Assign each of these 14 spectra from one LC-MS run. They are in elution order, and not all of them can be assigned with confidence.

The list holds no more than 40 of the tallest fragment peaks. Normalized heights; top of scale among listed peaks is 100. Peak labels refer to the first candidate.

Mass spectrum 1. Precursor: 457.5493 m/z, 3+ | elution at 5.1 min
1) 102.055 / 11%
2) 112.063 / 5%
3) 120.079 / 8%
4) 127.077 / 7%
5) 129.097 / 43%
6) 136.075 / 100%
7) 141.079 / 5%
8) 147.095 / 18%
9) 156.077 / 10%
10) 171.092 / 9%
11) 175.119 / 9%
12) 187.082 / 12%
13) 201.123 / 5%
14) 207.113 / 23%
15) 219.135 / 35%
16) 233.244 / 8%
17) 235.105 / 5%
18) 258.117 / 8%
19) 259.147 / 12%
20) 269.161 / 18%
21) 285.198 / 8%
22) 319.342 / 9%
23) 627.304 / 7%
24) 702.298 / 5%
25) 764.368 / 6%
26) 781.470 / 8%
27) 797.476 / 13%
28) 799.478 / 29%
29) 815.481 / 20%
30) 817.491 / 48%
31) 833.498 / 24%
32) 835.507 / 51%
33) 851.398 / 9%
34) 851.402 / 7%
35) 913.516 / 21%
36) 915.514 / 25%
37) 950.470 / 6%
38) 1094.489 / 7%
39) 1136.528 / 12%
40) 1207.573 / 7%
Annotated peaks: y2 +HI = 269.161, y5 +DDK = 627.304, y6 +H = 764.368, y7 +S = 851.402, y8 +V = 950.470, y10 +GE = 1136.528, y11 +A = 1207.573, b2 +YA = 235.105, a2 = 207.113, Imm-E = 102.055, Imm-Y = 136.075
Matches: {"YAGEVSHDDKHI": 0.95}
Molecular formula: C59H87N17O21
Cleavage: one end was not made by the enzyme

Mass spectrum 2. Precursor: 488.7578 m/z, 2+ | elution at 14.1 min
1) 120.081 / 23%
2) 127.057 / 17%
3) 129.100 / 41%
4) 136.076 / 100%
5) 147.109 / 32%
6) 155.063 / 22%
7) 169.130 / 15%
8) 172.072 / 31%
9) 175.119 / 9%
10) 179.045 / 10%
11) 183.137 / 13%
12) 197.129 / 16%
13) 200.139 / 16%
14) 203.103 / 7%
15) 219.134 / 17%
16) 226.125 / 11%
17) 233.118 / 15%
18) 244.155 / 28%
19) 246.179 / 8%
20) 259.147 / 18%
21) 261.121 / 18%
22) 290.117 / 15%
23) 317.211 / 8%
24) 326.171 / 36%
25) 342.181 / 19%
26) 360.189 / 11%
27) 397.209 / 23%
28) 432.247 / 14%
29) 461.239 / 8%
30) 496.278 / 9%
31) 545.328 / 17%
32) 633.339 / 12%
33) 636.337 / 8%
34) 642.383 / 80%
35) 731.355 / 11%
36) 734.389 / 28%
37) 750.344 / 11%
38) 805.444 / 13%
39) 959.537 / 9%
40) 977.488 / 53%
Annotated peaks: y2 +VK = 246.179, y4 +N(+0.98)A = 432.247, y5 +I = 545.328, y6 +P = 642.383, y7 +Y = 805.444, b2 +GN = 172.072, internal PIN(+0.98) = 326.171, internal PIN(+0.98)A = 397.209, internal PIN(+0.98)AV = 496.278, Imm-Y = 136.076
Matches: {"GNYPIN(+0.98)AVK": 0.95}
Molecular formula: C44H69N11O14

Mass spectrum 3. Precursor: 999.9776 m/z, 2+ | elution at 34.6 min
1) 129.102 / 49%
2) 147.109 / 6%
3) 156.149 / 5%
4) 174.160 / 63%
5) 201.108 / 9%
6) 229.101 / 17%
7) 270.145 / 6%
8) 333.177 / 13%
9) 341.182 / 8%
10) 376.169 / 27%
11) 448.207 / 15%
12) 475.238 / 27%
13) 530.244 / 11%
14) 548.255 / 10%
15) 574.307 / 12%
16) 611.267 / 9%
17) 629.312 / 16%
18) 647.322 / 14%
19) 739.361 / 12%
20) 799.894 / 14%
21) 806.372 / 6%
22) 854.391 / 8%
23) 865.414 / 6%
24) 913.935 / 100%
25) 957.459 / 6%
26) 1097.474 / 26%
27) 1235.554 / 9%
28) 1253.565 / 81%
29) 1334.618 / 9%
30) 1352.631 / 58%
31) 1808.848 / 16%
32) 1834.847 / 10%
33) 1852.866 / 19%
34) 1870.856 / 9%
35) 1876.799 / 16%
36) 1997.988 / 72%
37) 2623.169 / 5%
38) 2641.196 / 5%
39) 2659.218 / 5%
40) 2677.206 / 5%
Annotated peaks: y3 +GEK = 333.177, y4 +N(+0.98) = 448.207, y5 +Y = 611.267, y6 +K = 739.361, y7 +D = 854.391, y9 +NE = 1097.474, y11 +GV = 1253.565, y12 +V = 1352.631, y14++ +FV = 799.894, y15++ +M = 865.414, y16++ +P = 913.935, b3 +TAP = 270.145, b5 +MF = 548.255, b6 +V = 647.322, y1-H2O = 129.102, y11-H2O = 1235.554, y12-H2O = 1334.618, y16-H2O = 1808.848, b5-H2O = 530.244, b6-H2O = 629.312, b17-H2O = 1834.847, internal PM-CO = 201.108, internal PM = 229.101, internal PMF = 376.169, internal PMFV = 475.238, internal PMFVV = 574.307
Matches: {"TAPMFVVGVNEDKYN(+0.98)GEK": 0.99}
Molecular formula: C88H135N21O30S

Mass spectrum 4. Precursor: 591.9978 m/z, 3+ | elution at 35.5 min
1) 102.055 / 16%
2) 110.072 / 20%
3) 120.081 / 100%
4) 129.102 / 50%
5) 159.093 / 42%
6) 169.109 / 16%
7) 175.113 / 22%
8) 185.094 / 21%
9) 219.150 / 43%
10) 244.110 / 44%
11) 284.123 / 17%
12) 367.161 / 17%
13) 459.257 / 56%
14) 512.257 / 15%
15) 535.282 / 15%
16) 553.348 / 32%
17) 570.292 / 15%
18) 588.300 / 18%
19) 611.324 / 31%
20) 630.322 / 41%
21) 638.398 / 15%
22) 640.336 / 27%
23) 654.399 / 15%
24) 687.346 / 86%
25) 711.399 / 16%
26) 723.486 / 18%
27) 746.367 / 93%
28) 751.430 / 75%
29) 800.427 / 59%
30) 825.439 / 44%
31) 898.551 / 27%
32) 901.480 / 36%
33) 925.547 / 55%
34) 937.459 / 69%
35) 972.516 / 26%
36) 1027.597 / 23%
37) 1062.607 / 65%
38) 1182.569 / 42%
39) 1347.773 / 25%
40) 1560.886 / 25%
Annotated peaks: y7 = 746.367, b6 = 638.398, b8 +IF = 898.551, b9 +E = 1027.597, y1-H2O = 129.102, internal PTIF = 459.257, internal PTIFE = 588.300, Imm-E = 102.055, Imm-F = 120.081
Matches: {"LGLRPTIFEPNTEASK picked at isotope +1": 0.70}

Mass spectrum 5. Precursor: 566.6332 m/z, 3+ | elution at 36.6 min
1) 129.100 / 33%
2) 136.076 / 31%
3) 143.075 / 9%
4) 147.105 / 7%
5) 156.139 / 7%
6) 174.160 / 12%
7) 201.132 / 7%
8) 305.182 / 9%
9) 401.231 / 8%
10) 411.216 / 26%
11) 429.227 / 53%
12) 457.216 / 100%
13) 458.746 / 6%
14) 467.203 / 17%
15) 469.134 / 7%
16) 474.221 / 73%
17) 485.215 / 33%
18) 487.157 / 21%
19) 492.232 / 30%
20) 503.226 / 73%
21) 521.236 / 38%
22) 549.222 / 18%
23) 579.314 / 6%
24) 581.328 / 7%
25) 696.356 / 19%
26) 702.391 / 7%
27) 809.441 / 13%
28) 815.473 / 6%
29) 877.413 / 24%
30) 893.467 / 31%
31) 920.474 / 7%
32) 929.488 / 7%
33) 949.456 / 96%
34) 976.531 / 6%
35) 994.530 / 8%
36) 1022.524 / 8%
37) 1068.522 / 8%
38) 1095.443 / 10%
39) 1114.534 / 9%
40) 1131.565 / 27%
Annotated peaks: y3 +GTK = 305.182, y5 +YL = 581.328, y6 +D = 696.356, y7 +I = 809.441, y8-NH3 = 920.474, b5-H2O = 579.314, Imm-Y = 136.076
Matches: {"EKPELYQIDYLGTK picked at isotope +1": 0.90}
Molecular formula: C78H121N17O25

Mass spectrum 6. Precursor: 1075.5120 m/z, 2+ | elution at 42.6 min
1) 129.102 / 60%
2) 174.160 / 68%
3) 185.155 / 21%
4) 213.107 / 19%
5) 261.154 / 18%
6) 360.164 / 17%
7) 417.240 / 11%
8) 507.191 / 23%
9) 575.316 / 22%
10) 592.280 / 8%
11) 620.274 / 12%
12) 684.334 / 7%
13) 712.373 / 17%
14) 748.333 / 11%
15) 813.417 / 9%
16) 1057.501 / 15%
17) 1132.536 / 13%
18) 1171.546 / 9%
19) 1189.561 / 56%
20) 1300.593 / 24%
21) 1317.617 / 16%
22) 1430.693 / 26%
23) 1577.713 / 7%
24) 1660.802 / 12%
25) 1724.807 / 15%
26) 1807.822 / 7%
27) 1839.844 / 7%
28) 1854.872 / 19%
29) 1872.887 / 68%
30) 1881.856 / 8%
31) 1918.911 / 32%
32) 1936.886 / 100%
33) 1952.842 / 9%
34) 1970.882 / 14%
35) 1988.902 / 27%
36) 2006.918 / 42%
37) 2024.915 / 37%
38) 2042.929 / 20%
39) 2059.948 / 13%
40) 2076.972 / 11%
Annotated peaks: y3 +GGK = 261.154, y5 +GV = 417.240, y7 +GT = 575.316, y8 +H = 712.373, y9 +T = 813.417, y12 +GDF = 1132.536, y14 +QG = 1317.617, y15 +L = 1430.693, y16 +M(+15.99) = 1577.713, y17 +F = 1724.807, y18 +D = 1839.844, y19 +P = 1936.886, b11 = 1189.561, y1-H2O = 129.102, y14-NH3 = 1300.593, y17-CH4SO = 1660.802, y19-CH4SO = 1872.887, y19-H2O = 1918.911, b10-NH3 = 1057.501, b11-H2O = 1171.546, internal PDFM(+15.99) = 507.191, internal PDFM(+15.99)L = 620.274, internal PDFM(+15.99)LQ = 748.333
Matches: {"VIPDFM(+15.99)LQGGDFTHGTGVGGK picked at isotope +1": 0.90}
Molecular formula: C95H145N25O30S

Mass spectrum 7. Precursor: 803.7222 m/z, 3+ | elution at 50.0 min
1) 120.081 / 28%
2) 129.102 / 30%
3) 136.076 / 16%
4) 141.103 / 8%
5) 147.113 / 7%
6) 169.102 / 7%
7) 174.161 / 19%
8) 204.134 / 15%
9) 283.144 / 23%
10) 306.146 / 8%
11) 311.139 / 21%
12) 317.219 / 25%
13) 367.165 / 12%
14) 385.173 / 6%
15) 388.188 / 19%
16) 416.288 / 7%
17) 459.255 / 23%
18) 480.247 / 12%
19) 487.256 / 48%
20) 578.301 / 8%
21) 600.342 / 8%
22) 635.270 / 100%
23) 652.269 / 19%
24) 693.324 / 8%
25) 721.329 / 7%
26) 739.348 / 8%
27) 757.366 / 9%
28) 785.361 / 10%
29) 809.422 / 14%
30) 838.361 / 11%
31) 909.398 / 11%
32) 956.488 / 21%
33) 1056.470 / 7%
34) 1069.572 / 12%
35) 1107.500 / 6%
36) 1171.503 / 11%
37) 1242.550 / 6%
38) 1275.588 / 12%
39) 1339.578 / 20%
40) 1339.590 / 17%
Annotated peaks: y1 +K = 147.113, y7 = 838.361, y8 +A = 909.398, y9 +F = 1056.470, y10 +D = 1171.503, y12 +PA = 1339.578, b7 = 809.422, b8 +F = 956.488, b9 +I = 1069.572, y1-H2O = 129.102, y10-CH4SO = 1107.500, y12-CH4SO = 1275.588, internal PGYIF = 578.301, Imm-F = 120.081, Imm-Y = 136.076
Matches: {"YSKPGYIFIPADFADEM(+15.99)VSNK picked at isotope +1": 0.90}
Molecular formula: C111H162N24O34S

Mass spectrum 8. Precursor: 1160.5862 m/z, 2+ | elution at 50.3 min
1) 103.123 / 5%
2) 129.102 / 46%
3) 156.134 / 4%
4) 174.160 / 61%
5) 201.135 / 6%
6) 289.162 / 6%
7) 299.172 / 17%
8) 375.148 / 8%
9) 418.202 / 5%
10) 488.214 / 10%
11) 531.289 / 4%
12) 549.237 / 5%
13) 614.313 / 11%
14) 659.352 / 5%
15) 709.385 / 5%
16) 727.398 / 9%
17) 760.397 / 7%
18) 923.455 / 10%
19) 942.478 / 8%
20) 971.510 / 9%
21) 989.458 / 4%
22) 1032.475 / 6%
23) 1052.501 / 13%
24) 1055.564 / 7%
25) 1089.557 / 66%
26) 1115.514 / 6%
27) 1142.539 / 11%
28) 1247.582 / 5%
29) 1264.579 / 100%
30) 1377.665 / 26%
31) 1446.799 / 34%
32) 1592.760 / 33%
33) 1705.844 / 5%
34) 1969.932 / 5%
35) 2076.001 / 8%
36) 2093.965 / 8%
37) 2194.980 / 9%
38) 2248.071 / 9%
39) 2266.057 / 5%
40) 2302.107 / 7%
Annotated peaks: y2 +NR = 289.162, y3 +E = 418.202, y4 +L = 531.289, y5 +Q = 659.352, y6 +T = 760.397, y7 +Y = 923.455, y8 +E = 1052.501, y10 +PD = 1264.579, y11 +L = 1377.665, y13 +SQ = 1592.760, y14 +I = 1705.844, b3 +LGQ = 299.172, b6 +VTD = 614.313, b7 +I = 727.398, b9 +SQ = 942.478, b10 +L = 1055.564, b7-H2O = 709.385
Matches: {"LGQVTDISQLPDEYTQLENR picked at isotope +1": 0.90}
Molecular formula: C99H159N27O37

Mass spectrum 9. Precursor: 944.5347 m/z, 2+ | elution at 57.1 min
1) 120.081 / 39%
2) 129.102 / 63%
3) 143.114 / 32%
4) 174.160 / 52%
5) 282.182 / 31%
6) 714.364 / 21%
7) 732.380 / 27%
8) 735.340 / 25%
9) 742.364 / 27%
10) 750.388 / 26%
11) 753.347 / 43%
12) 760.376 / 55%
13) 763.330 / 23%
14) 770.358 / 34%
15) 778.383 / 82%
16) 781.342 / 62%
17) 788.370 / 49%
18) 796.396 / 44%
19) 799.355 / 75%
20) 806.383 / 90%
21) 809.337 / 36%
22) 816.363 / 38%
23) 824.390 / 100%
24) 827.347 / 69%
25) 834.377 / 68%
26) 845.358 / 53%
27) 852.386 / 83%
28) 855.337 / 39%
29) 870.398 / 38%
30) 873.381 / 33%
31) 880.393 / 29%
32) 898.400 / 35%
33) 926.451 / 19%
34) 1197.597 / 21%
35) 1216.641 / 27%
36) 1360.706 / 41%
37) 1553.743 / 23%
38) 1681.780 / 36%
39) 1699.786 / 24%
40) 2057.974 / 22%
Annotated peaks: y12 = 1216.641, y14 +SG = 1360.706, y1-H2O = 129.102, b3-H2O = 282.182
Matches: {"VTVLISGSGSNLQALIDAK picked at isotope +2": 0.60}

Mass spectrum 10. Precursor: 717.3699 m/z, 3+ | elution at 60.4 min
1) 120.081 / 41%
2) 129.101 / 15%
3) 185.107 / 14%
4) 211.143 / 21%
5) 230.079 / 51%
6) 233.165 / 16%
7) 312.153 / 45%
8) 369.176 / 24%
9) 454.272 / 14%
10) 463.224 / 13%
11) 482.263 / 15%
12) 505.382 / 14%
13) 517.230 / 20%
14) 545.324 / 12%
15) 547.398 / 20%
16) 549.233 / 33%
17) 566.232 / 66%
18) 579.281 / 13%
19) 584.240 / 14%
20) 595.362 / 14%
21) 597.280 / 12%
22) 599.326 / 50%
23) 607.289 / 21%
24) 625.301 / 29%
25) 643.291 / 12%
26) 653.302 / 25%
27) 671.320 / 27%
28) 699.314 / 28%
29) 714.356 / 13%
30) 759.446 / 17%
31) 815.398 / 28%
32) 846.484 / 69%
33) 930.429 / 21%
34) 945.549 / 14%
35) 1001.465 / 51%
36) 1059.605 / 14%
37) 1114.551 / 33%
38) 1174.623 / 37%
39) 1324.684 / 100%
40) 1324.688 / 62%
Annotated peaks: y5 = 599.326, y6 +N(+0.98) = 714.356, y7 +T = 815.398, y8 +D = 930.429, y9 +A = 1001.465, b3 +DGG = 230.079
Matches: {"DGGLGNVNIPLVADTN(+0.98)HSLSR": 0.90}
Molecular formula: C90H148N28O33

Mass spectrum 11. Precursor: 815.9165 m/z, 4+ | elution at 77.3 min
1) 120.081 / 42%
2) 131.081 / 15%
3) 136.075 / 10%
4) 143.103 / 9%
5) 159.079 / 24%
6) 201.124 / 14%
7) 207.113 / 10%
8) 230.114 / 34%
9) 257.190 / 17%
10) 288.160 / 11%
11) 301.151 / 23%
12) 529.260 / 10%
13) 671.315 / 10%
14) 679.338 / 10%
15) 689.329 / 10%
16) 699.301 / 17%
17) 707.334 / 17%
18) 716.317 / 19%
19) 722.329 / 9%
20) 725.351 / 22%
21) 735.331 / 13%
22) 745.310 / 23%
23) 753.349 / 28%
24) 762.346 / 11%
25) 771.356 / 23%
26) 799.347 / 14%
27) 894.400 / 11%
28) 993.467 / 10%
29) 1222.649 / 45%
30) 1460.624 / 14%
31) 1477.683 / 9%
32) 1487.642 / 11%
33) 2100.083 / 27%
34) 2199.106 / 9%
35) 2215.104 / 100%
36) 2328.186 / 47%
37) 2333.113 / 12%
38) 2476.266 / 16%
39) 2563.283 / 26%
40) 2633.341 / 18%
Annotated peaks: y10 = 1222.649, y18 = 2100.083, y19 +N(+0.98) = 2215.104, y20 +L = 2328.186, y23 +ASF = 2633.341, b2 +SA = 159.079, b3 +A = 230.114, b4 +A = 301.151, b6 +VE = 529.260, a2 = 131.081, Imm-F = 120.081
Matches: {"SAAAVEVASFLN(+0.98)GNIIEHDVPEEFFANLKK": 0.65, "SAAAVEVASFLNGN(+0.98)IIEHDVPEEFFANLKK": 0.10}

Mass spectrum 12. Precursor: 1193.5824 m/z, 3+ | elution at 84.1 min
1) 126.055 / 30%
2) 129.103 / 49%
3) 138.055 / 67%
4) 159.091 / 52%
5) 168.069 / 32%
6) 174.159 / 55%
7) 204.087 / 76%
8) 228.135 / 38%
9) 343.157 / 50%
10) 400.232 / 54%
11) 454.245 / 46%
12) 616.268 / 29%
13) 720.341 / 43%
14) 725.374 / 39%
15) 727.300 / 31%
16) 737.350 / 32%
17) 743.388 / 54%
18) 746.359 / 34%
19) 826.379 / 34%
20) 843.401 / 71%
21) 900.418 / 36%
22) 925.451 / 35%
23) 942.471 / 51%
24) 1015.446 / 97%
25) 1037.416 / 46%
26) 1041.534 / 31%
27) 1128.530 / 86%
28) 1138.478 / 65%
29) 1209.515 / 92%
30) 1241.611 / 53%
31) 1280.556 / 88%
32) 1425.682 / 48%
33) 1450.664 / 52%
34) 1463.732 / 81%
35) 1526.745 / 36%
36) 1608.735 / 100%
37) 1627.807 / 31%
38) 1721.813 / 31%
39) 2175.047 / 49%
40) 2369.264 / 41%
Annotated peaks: y6 = 720.341, y9 +SDD = 1037.416, y10 +T = 1138.478, y11 +A = 1209.515, y12 +A = 1280.556, y14 +GL = 1450.664, y16 +GT = 1608.735, y17 +I = 1721.813, y21 = 2175.047, b2 +VQ = 228.135, b3 +D = 343.157, b7 = 843.401, b8 +V = 942.471, b9 +V = 1041.534, b6-NH3 = 727.300, b7-NH3 = 826.379, b8-NH3 = 925.451, internal PVWA = 454.245, Imm-W = 159.091
Matches: {"VQDWTNVVVAYEPVWAIGTGLAATSDDAQDIHH": 0.90}
Molecular formula: C160H236N42O52
Cleavage: one end was not made by the enzyme

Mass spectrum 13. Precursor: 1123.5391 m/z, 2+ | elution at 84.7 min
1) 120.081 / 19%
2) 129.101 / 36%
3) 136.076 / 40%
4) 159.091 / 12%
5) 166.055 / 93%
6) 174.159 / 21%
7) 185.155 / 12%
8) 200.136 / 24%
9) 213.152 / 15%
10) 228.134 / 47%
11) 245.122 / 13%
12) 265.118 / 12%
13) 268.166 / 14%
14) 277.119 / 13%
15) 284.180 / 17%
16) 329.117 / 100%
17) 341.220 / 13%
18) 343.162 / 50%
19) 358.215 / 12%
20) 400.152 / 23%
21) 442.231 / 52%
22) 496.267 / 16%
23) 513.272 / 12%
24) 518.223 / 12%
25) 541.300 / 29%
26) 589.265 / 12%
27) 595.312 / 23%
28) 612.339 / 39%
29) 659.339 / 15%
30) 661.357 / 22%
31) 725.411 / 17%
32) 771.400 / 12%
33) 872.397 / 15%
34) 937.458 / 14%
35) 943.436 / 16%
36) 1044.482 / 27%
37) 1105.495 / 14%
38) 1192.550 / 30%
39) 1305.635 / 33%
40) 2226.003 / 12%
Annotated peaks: y1 +M(+15.99) = 166.055, y2 +Y = 329.117, y3 +A = 400.152, b2 +NI = 228.134, b3 +D = 343.162, b4 +V = 442.231, b5 +V = 541.300, b6 +A = 612.339, b7 +I = 725.411, y2-CH4SO = 265.118, b6-NH3 = 595.312, b9-NH3 = 937.458, a2 = 200.136, internal PFI = 358.215, internal PFISVD = 659.339, Imm-F = 120.081, Imm-Y = 136.076
Matches: {"NIDVVAINDPFISVDYAAYM(+15.99)": 0.90}
Molecular formula: C102H152N22O33S
Cleavage: one end was not made by the enzyme

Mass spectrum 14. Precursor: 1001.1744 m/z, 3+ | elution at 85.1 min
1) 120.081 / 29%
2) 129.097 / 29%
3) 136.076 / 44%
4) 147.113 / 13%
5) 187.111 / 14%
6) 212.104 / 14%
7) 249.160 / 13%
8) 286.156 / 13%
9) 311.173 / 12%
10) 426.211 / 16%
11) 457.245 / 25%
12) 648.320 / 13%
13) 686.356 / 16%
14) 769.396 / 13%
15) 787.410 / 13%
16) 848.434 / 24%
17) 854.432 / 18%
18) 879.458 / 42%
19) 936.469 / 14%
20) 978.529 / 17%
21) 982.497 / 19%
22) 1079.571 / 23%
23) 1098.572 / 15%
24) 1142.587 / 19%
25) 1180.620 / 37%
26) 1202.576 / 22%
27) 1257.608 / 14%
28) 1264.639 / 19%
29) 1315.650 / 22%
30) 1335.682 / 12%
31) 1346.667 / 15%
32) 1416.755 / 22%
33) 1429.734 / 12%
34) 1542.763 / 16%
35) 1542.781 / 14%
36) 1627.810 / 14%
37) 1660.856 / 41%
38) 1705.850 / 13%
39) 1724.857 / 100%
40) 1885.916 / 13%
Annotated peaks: y1 +K = 147.113, y6 = 648.320, y8 +TV = 848.434, y15 = 1627.810, y16 +P = 1724.857, y16-CH4SO = 1660.856, a2 = 249.160, internal PNV = 311.173, internal PNVDFI = 686.356, Imm-F = 120.081, Imm-Y = 136.076
Matches: {"YLPNVDFITVNPPIAGM(+15.99)FFTVDIDASK picked at isotope +1": 0.50, "YLPNVDFITVNPP(+15.99)IAGMFFTVDIDASK picked at isotope +1": 0.05}

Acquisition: Proteins were subjected to digestion with trypsin.